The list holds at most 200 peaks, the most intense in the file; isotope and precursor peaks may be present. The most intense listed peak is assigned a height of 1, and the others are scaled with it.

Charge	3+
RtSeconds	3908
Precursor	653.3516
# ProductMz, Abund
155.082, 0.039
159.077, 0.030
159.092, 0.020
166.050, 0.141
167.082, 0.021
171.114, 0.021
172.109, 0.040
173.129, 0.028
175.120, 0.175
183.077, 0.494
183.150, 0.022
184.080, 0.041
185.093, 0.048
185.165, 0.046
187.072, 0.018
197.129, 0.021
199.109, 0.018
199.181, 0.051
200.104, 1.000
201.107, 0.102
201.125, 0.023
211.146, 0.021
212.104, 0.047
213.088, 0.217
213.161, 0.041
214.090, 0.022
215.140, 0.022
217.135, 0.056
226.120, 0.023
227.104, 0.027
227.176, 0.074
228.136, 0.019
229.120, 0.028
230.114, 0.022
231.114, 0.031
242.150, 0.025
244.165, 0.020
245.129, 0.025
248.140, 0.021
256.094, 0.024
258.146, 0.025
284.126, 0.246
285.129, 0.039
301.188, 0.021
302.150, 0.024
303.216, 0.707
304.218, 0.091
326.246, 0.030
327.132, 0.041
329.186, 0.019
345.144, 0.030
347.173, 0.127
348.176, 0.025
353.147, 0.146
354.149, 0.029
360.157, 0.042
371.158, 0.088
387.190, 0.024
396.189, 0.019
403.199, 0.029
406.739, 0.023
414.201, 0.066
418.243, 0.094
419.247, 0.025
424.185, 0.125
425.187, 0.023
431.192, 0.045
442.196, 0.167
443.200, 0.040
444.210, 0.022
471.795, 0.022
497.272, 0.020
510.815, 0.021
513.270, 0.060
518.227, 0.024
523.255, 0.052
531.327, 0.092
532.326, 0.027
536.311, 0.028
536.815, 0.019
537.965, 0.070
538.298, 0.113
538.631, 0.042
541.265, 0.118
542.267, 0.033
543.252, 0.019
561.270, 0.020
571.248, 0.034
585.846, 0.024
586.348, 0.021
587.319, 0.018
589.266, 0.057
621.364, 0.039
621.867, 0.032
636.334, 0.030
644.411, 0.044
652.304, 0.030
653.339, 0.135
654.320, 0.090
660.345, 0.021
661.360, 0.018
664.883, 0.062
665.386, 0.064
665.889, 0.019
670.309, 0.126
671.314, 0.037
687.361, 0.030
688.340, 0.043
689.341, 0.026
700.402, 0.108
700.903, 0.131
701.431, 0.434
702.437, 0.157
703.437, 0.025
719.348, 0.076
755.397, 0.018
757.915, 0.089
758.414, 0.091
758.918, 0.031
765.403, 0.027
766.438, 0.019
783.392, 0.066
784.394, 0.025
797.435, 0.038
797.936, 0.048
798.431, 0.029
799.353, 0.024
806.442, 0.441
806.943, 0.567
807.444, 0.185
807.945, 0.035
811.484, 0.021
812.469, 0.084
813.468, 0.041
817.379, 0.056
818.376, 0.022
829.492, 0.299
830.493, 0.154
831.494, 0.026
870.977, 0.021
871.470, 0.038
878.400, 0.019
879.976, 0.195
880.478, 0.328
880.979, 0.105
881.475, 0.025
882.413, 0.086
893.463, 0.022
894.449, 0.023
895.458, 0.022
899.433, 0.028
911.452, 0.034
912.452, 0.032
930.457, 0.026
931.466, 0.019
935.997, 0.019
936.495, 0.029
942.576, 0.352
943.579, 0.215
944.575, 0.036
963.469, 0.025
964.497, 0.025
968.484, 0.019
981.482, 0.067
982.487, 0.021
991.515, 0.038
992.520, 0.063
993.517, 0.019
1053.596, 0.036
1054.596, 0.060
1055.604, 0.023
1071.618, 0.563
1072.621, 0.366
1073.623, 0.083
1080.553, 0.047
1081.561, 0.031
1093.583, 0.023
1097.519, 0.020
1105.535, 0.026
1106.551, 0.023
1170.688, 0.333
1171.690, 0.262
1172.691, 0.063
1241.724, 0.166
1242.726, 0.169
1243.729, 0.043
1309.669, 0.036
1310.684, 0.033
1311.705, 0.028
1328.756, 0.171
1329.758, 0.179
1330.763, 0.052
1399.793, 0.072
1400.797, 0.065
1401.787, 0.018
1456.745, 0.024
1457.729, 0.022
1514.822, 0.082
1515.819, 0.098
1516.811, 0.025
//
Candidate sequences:
1) AQFPDASAVELQGLIDKR (0.99)
PTMs: none | Molecular formula: C86H140N24O28 | Calculated mass: 1957.0269 Da | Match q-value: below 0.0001 | Source protein: Vitamin D-binding protein (GC, A0A6J2DNB7) | Taxon: Zalophus californianus | Neutral mass: 1957.033 Da | Order not fixed by the main ion series: A1-Q2
Annotation: 175.12: y1, 303.22: y2, 418.24: y3, 531.33: y4, 644.41: y5, 701.43: y6, 829.49: y7, 942.58: y8, 471.80: y8++, 1071.62: y9, 536.31: y9++, 1170.69: y10, 585.85: y10++, 1241.72: y11, 621.36: y11++, 1328.76: y12, 664.88: y12++, 1399.79: y13, 700.40: y13++, 1514.82: y14, 757.92: y14++, 806.44: y15++, 537.97: y15+++, 879.98: y16++, 200.10: b2, 347.17: b3, 811.48: y7-H2O, 812.47: y7-NH3, 406.74: y7-NH3++, 1054.60: y9-NH3, 797.44: y15-H2O++, 870.98: y16-H2O++, 871.47: y16-NH3++, 183.08: b2-NH3, 172.11: a2, 159.08: internal AS, 171.11: internal AV, 185.09: internal PD-CO, 187.07: internal DA, 199.18: internal LI-CO, 201.13: internal VE-CO, 212.10: internal ASA-H2O, 213.09: internal PD, 217.14: internal FP-CO, 227.18: internal LI, 229.12: internal VE, 230.11: internal ASA, 242.15: internal LQ, 245.13: internal FP, 258.15: internal SAV, 284.13: internal PDA, 329.19: internal ASAV, 345.14: internal DASA, 360.16: internal FPD, 371.16: internal PDAS, 387.19: internal SAVE, 431.19: internal FPDA, 442.20: internal PDASA, 541.27: internal PDASAV, 184.08: b2-NH3 M+1, 201.11: b2 M+1, 214.09: internal PD M+1, 285.13: internal PDA M+1, 304.22: y2 M+1, 348.18: b3 M+1, 419.25: y3 M+1, 443.20: internal PDASA M+1, 532.33: y4 M+1, 536.82: y9++ M+1, 538.30: y15+++ M+1, 538.63: y15+++ M+2, 542.27: internal PDASAV M+1, 586.35: y10++ M+1, 621.87: y11++ M+1, 665.39: y12++ M+1, 665.89: y12++ M+2, 700.90: y13++ M+1, 702.44: y6 M+1, 703.44: y6 M+2, 758.41: y14++ M+1, 758.92: y14++ M+2, 797.94: y15-H2O++ M+1, 798.43: y15-H2O++ M+2, 806.94: y15++ M+1, 807.44: y15++ M+2, 807.95: y15++ M+3, 813.47: y7-NH3 M+1, 830.49: y7 M+1, 831.49: y7 M+2, 880.48: y16++ M+1, 880.98: y16++ M+2, 881.48: y16++ M+3, 943.58: y8 M+1, 944.58: y8 M+2, 1055.60: y9-NH3 M+1, 1072.62: y9 M+1, 1073.62: y9 M+2, 1171.69: y10 M+1, 1172.69: y10 M+2, 1242.73: y11 M+1, 1243.73: y11 M+2, 1329.76: y12 M+1, 1330.76: y12 M+2, 1400.80: y13 M+1, 1515.82: y14 M+1, 1516.81: y14 M+2

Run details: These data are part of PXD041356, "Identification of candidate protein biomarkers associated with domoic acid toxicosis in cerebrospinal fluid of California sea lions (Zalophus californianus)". The sample originates from Zalophus californianus. Enzymatic digestion was performed using trypsin. Which instrument? Orbitrap Fusion Lumos.